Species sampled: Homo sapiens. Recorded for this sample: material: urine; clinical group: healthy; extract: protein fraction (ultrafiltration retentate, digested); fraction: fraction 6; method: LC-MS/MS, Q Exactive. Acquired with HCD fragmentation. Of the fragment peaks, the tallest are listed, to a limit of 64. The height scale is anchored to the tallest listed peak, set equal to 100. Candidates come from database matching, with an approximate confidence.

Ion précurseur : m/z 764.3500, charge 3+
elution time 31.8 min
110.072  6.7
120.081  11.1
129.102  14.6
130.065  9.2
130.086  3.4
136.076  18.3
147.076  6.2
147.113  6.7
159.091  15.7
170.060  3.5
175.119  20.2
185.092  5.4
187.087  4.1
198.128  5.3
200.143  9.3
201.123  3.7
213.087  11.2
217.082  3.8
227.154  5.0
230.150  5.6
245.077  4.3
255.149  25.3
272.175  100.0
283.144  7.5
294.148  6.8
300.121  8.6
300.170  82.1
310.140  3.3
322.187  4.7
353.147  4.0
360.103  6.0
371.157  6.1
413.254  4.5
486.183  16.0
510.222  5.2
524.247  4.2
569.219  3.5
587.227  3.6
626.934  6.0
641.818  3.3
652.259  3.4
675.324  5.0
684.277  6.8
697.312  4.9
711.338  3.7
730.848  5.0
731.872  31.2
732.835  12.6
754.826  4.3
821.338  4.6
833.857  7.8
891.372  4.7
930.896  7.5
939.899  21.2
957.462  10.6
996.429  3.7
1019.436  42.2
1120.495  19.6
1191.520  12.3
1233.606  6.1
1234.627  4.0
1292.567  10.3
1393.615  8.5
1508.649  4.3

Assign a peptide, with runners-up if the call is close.
WLIPDSADTTATPTHC[Carbamidomethyl]AYDR
Confidence: 0.99

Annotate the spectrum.
y1+ = 175.119; y4+ = 524.247; y5+ = 684.277; y6+ = 821.338; y8+ = 1019.436; y8++ = 510.222; y10+ = 1191.520; y11+ = 1292.567; y12+ = 1393.615; y12++ = 697.312; y13+ = 1508.649; y13++ = 754.826; y15++ = 833.857; y16++ = 891.372; y17++ = 939.899; y17+++ = 626.934; b2+ = 300.170; b3+ = 413.254; y17-H2O++ = 930.896; a2+ = 272.175; internal PD-CO = 185.092; internal PD = 213.087; internal DT = 217.082; internal PDS = 300.121; internal PDSA = 371.157; internal PDSAD = 486.183; internal PDSADT = 587.227; imm(H) = 110.072; imm(Y) = 136.076; imm(W) = 159.091